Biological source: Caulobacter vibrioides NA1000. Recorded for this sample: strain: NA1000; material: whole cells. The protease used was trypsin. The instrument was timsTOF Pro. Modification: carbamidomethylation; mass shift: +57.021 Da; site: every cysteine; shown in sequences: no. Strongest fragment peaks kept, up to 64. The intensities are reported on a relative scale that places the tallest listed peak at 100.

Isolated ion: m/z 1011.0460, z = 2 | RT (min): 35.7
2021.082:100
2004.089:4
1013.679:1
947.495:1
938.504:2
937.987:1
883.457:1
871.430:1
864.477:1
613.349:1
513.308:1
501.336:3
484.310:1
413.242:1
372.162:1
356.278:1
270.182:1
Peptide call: AVVELTGGGVHHSFEAIGLK - 90%
Modified residues: none; Precursor error: +1.6 ppm; Backbone bonds with an ion: 5 of 19; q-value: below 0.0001; Organism: Caulobacter vibrioides
Fragment assignments:
b3 270.18
y5-17 484.31
y5 501.34
b6 613.35
y8 864.48
b19^2 937.99